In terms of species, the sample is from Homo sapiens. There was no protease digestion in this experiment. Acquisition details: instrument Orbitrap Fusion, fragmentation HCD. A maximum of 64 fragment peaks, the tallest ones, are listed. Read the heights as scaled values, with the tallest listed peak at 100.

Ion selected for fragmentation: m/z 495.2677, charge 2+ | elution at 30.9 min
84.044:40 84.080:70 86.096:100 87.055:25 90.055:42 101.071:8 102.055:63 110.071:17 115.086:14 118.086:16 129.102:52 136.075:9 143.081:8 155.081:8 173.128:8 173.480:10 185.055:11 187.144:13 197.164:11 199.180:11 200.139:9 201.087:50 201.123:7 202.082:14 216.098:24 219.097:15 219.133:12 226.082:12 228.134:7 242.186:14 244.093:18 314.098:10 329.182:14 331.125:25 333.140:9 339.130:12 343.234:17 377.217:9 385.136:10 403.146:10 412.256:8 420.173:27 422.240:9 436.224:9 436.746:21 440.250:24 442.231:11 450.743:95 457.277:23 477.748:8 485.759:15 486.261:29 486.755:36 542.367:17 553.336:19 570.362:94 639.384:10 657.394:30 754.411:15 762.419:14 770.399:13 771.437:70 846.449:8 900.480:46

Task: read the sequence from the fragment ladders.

The precursor at m/z 495.2677 with charge 2+ has a neutral mass of 988.521 Da.

From the C-terminus, the y series, with water plus one proton (19.018) as its origin:
y1 90.055: +71.037 = A
y2 219.097: +129.042 = E
y3 333.140: +114.043 = N
y4 420.173: +87.033 = S
Gap between the last y ion and the whole peptide (MH+): 569.36 = a gap, left open

b series, N-terminal end first, starting from the mass of a proton (1.007):
b2 242.186: +241.179 = a gap that may be K + L/I (this step gives no order)
b3 343.234: +101.048 = T
b4 457.277: +114.043 = N
b5 570.362: +113.085 = L/I
b6 657.394: +87.032 = S
b7 771.437: +114.043 = N
b8 900.480: +129.043 = E
From the end of the b ladder to the whole peptide (MH+, less water): 71.04 = A

That gives <241.179>TNLSNEA; these steps do not settle the rest. Any L could be I.

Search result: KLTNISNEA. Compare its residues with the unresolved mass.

241.179 Da is KL, whose residues add up to 241.179.
Peptide mass: 988.519 Da (calculated).

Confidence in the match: 99%
Peaks accounted for:
| m/z | ion |
|---|---|
| 84.044 | imm(E-H2O) |
| 84.080 | imm(K-NH3) |
| 86.096 | imm(L/I) |
| 87.055 | imm(N) |
| 90.055 | y1 |
| 102.055 | imm(E) |
| 173.128 | int. IS-CO |
| 200.139 | int. NI-CO |
| 201.087 | y2-H2O |
| 201.123 | int. IS |
| 202.082 | int. SN |
| 216.098 | int. TN |
| 219.097 | y2 |
| 226.082 | int. NE-H2O |
| 228.134 | int. NI |
| 242.186 | b2 |
| 244.093 | int. NE |
| 329.182 | int. LTN |
| 331.125 | int. SNE |
| 333.140 | y3 |
| 343.234 | b3 |
| 377.217 | b7-H2O^2 |
| 403.146 | y4-NH3 |
| 420.173 | y4 |
| 440.250 | b4-NH3 |
| 442.231 | b8-NH3^2 |
| 450.743 | b8^2 |
| 457.277 | b4 |
| 486.261 | parent-H2O^2 |
| 486.755 | parent-NH3^2 |
| 542.367 | a5 |
| 553.336 | b5-NH3 |
| 570.362 | b5 |
| 639.384 | b6-H2O |
| 657.394 | b6 |
| 754.411 | b7-NH3 |
| 771.437 | b7 |
| 900.480 | b8 |